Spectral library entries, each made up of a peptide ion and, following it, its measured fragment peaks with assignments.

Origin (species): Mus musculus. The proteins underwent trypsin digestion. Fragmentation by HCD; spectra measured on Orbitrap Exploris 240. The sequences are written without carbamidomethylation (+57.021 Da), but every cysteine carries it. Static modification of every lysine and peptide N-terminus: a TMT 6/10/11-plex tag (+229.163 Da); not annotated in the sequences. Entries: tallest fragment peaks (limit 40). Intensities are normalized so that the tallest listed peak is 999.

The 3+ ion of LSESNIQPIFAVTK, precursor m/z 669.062
110.071 714
120.081 709 Imm-F
136.075 230
167.081 124
175.119 128
183.149 209
186.087 126
212.103 513
230.169 775 cleaved tag
283.140 204
343.254 107 b1
376.275 888 y1
398.167 239
473.328 166
477.323 580 y2
489.360 212
536.859 155
556.365 112
576.391 165 y3
590.406 227
591.410 243
602.446 117
629.344 999
647.428 254 y4
719.361 134
719.447 169
720.452 284
744.917 340
760.403 531 b5
790.487 140
791.488 317
794.496 221 y5
813.466 117
839.481 213
873.487 163 b6
938.559 188
1001.554 192 b7
1004.634 128 y7
1054.586 131
1125.623 122
Assignment confidence: 0.99

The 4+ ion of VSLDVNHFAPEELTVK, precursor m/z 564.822
110.071 622 Imm-H
120.081 183 Imm-F
136.076 95
173.128 156
199.108 70 int. PE-CO
215.139 57 int. LT
227.102 113 int. PE
230.170 234 cleaved tag
336.200 51
345.205 131
356.145 153 int. PEE
376.275 999 y1
430.286 48
458.221 77
475.344 531 y2
477.323 219
483.782 180
497.779 496 b7^2+
514.764 49
531.333 166
557.316 117
571.314 256 b8^2+
576.391 464 y3
592.351 121
598.321 59 b9-NH3^2+
606.832 456 b9^2+
644.381 218 b4
644.419 269
689.402 220
719.879 128 b11^2+
743.450 81 b5
757.501 251
758.505 272
784.401 100 b12^2+
829.501 62 a6
857.492 514 b6
889.544 70
994.549 117 b7
1141.619 71 b8
1212.660 92 b9
Assignment confidence: 0.99

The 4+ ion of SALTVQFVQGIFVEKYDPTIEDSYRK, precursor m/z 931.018
110.071 226
120.081 411 Imm-F
136.076 159 Imm-Y
228.134 71 int. VQ
230.170 999 cleaved tag
317.202 69 b1
342.219 66
376.276 218 y1
391.740 185 y4^2+
415.253 68
488.787 95
501.323 106 b3
602.372 220 b4
626.371 71
630.861 84
660.311 71
669.367 560 y9^2+
678.334 103
701.440 194 b5
733.444 74 int. FVEK
736.904 70
829.499 299 b6
926.766 75 prec-NH3^4+
927.011 121 prec-NH3^4+ isotope
935.433 157
955.508 89
956.950 93
976.566 162 b7
1030.485 74
1051.562 95 y13^2+
1063.486 93
1075.637 124 b8
1174.633 122 y15^2+
1188.648 125
1192.668 158 b17^2+
1218.075 135
1259.683 90 y17^2+
1317.661 97
1323.720 95 y18^2+
1337.727 278 y9
Assignment confidence: 0.99